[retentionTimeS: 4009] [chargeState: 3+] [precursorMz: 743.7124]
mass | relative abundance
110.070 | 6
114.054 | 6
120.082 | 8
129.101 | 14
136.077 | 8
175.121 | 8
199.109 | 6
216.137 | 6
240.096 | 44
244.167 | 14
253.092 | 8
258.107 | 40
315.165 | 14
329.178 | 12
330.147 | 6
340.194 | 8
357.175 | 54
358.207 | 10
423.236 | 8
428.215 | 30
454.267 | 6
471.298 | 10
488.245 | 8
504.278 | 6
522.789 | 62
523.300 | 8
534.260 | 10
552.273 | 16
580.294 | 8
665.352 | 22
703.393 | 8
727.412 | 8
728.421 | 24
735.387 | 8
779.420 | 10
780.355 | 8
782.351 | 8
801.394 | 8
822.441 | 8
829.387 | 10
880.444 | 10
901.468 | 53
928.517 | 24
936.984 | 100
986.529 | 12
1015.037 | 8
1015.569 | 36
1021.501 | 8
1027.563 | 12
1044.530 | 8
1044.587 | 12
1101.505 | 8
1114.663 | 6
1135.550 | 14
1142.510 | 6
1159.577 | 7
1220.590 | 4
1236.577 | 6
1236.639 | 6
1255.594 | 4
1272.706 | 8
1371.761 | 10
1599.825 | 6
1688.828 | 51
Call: [Acetyl]-ASGVAISDDVIDHYNSIRVR (99%)
Matched intensity: 59%
Cleavages seen: 12 of 19
Protein match: Cofilin-2-like (cfl1l, A0A8C2K9K4)
Location: 2-21
Organism: Cyprinus carpio
Observed mass: 2228.115 Da
Stretches of unproven order: V10-I11, Y14-V19
Matched peaks: imm. H 110.070, b1 114.054, imm. Y 136.077, y1 175.121, b3-18 240.096, DH internal 253.092, b3 258.107, NSI internal 315.165, b4 357.175, b5 428.215, y7^2 454.267, y8^2 522.789, y9^2 580.294, y6-17 727.412, y12-17^2 735.387, y13^2 801.394, y15^2 901.468, y16^2 936.984, y17^2 986.529, y18^2 1015.037, y8-17 1027.563, y8 1044.587, y9 1159.577, y11 1371.761, y14 1688.828

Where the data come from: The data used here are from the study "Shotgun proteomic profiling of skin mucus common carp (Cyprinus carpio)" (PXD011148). The biological source of the sample is Cyprinus carpio. The study examines how common carp skin mucus proteins change after exposure to the ciliate parasite Ichthyophthirius multifiliis. Fish were exposed by cohabitation with naturally infected gourami, and their skin mucus was sampled at 1 and 9 days post-exposure, alongside non-exposed controls (3 fish per group). Conditions of this sample: material: skin mucus; treatment: Ichthyophthirius multifiliis exposure by cohabitation; time: 1 day post-exposure; group: exposed 1 day. Proteins were subjected to digestion with trypsin. Instrument = TripleTOF 5600.